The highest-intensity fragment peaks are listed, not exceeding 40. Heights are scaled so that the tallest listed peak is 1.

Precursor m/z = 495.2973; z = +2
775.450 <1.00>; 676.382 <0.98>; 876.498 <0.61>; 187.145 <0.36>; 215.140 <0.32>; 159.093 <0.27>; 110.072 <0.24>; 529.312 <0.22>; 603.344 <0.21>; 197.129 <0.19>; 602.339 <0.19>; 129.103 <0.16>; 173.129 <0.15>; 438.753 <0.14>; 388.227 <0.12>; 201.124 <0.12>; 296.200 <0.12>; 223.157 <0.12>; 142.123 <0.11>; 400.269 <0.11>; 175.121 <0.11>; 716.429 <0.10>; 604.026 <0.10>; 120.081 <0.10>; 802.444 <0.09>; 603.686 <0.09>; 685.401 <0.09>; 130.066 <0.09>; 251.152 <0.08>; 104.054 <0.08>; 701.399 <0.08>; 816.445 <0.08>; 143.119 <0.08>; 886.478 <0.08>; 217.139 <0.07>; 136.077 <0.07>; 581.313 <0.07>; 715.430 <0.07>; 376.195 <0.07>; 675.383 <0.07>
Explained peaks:
- 400.269: y3 +RPK
- 529.312: y4 +E
- 676.382: y5 +F
- 775.450: y6 +V
- 388.227: y6++
- 876.498: y7 +T
- 438.753: y7++
- 215.140: b2 +IT
- 129.103: y1-H2O
- 197.129: b2-H2O
- 296.200: b3-H2O
- 187.145: a2
- 173.129: int. TV-CO
- 201.124: int. TV
- 120.081: immonium F
Putative peptide: ITVFERPK
Estimated probability: 99%
Alternatives: n/a
Mods: none | Error: +9.6 ppm | Cleavages seen: 5 of 7 | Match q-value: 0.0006 | Protein's organism: Acididesulfobacillus acetoxydans

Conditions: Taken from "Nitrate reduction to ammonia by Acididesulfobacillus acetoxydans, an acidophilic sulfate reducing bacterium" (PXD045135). Species: Acididesulfobacillus acetoxydans. The sample: strain: DSM 29876; material: cells; medium: anoxic basal medium with glycerol and yeast extract; time: mid-exponential phase; treatment: nitrate as electron acceptor (20 mM nitrate). Proteins were cut into peptides with trypsin. How were the spectra acquired? On Orbitrap Exploris 480, using HCD.